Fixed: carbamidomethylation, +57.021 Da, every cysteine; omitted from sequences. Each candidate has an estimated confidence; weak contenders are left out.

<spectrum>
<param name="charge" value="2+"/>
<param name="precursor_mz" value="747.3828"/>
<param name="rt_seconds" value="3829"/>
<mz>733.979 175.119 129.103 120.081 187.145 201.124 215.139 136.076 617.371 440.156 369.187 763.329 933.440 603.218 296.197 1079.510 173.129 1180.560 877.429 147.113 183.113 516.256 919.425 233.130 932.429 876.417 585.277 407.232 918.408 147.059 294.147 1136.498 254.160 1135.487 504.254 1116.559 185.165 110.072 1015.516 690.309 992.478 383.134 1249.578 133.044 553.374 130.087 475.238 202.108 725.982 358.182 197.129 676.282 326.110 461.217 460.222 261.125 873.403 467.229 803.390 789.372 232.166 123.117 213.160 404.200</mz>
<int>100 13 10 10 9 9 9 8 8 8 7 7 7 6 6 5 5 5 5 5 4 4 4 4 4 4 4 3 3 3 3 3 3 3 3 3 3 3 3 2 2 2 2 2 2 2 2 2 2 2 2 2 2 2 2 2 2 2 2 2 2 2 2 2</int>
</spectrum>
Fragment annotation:
147.113: y1
294.147: y2
407.232: y3
617.371: y5
992.478: y8
1079.510: y9
1180.560: y10
201.124: b2
129.103: y1-H2O
130.087: y1-NH3
553.374: y5-CH4SO
1015.516: y9-CH4SO
1116.559: y10-CH4SO
183.113: b2-H2O
296.197: b3-H2O
173.129: a2
Possible peptides:
1. VTITSDEMPILM[+15.9949]K [confident]
Mods: oxidation on M12; Elemental formula: C64H112N14O22S2; Calculated monoisotopic mass: 1492.7517 Da; Mass error: -0.4 ppm; Cleavages seen: 8 of 12; Protein match: K Homology domain-containing protein (Esi_0037_0044, D8LLL1); Measured neutral mass: 1492.751 Da
Probable second peptide in the scan: KGVQDSEEFDLIIGSDGANSR/3 at m/z 746.36, with y1 175.119, y5 504.254, y8 763.329, y9 876.417, b10 1135.487

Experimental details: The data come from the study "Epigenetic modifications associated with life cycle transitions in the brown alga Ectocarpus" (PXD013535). Source organism: Ectocarpus siliculosus. Sample conditions: strain: Ec32; material: histones from isolated nuclei; extract: acid-extracted histones, SDS-PAGE gel band, protease digest. Cleaved with trypsin. The measurements used Q Exactive HF-X as the mass spectrometer and HCD for fragmentation.